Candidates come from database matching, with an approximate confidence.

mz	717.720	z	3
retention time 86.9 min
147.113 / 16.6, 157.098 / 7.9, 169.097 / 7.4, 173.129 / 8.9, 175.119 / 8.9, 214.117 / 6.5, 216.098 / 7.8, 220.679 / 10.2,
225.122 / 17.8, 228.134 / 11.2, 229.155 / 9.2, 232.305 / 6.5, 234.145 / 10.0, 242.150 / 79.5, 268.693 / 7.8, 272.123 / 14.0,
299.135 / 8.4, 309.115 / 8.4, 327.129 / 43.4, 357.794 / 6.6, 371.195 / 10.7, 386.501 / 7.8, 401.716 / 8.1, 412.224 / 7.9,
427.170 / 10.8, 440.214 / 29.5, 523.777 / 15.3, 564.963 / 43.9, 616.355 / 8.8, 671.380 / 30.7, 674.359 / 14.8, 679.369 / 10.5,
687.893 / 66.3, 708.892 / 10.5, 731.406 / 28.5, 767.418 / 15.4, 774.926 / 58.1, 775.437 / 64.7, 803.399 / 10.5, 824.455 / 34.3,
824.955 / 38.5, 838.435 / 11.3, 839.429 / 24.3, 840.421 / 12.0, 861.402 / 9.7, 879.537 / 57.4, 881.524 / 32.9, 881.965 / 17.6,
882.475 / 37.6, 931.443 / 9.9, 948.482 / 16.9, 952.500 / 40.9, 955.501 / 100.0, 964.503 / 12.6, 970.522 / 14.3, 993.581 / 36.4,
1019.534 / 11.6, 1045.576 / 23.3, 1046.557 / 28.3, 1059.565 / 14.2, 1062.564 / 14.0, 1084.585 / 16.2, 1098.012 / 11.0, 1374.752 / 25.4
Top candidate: LQFDVSSPNGILLFRETSK, probability 0.99
PTMs: none; Molecular formula: C97H155N25O30; Bonds covered: 10 of 18; Protein's organism: Homo sapiens; Precursor neutral mass: 2150.138 Da
Fragment annotation: y1 147.11, b2-NH3 225.12, y2 234.15, b2 242.15, SSP internal 272.12, SPN internal 299.14, VSSP internal 371.20, y12-NH3++ 679.37, y12++ 687.89, y13++ 731.41, y14++ 774.93, y15++ 824.46, y15++ M+1 824.96, y16++ 881.97, y17++ 955.50, y8 993.58, y18++ 1019.53, y12 1374.75

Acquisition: This one is from Homo sapiens. Sample details: strain: NB4; material: cells; medium: RPMI-1640; method: label-free nanoLC-MS/MS, Q Exactive, Top10 HCD. Protein cleavage by trypsin. Spectra were acquired by HCD fragmentation.